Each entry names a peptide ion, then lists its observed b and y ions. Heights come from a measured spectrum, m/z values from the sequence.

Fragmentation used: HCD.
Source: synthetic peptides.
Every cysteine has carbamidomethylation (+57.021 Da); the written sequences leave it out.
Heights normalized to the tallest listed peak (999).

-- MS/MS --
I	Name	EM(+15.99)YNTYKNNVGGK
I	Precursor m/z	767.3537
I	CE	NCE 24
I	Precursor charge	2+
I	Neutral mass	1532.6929
mass  Relative intensity  label
261.156  999  y3
629.315  599  y11^2
716.405  400  y7
980.516  400  y9
1257.622  400  y11
588.310  333  y6
702.832  333  y12^2
879.468  333  y8
277.085  266  b2
1094.559  266  y10
1273.552  266  b10
204.134  200  y2
440.149  200  b3
547.783  200  y10^2
474.267  133  y5
554.192  133  b4

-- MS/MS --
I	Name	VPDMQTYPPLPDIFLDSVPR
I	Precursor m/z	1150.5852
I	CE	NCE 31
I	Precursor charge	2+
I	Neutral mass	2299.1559
mass  Relative intensity  label
1465.805  999  y13
733.406  220  y13^2
1368.752  150  y12
1158.615  120  y10
458.272  110  y4
1628.868  100  y14
946.536  90  y8
1729.916  80  y15
835.365  60  b7
571.254  50  b5
672.302  50  b6
272.172  40  y2
312.155  40  b3
443.196  20  b4
833.452  20  y7
1271.699  20  y11
1857.974  20  y16
197.128  10  b2

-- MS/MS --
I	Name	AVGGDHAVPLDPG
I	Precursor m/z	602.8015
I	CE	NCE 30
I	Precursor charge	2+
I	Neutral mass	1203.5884
mass  Relative intensity  label
173.092  999  y2
707.347  509  b8
1032.511  330  b11
608.279  200  b7
288.119  160  y3
537.242  100  b6
498.256  90  y5
917.484  70  b10
171.113  30  b2
228.134  20  b3
804.400  10  b9